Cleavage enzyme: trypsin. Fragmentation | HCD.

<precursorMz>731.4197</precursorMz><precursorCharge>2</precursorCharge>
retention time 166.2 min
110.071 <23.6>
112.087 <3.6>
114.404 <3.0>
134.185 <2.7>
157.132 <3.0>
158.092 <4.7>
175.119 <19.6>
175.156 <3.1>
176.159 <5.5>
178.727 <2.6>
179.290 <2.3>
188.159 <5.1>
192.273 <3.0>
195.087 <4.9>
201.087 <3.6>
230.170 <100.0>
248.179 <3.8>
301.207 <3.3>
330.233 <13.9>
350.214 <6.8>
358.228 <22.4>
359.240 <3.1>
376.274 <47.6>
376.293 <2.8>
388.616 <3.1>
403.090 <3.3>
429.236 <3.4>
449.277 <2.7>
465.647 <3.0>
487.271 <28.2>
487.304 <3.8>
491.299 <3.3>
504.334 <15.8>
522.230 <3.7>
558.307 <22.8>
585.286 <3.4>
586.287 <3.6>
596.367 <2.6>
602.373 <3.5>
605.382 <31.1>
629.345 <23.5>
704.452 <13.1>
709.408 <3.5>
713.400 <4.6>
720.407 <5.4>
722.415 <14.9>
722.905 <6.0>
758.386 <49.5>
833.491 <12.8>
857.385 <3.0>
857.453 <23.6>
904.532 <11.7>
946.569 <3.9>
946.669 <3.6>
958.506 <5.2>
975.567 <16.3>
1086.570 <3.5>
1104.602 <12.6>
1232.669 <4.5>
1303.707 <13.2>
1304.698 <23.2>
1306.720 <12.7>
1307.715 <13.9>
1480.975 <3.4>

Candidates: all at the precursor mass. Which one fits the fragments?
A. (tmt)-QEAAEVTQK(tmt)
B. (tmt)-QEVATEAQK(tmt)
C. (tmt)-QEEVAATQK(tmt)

It is A, (tmt)-QEAAEVTQK(tmt).

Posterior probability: 0.99
Annotation:
EA internal 201.09
whole tag 230.17
a1 330.23
b1 358.23
y1 376.27
b2 487.27
y2-NH3 487.30
y2 504.33
b3 558.31
y3 605.38
b4 629.35
y4 704.45
prec-H2O²⁺ 722.42
prec-NH3²⁺ 722.91
b5 758.39
y5 833.49
b6 857.45
y6 904.53
b7 958.51
y7 975.57
b8 1086.57
y8 1104.60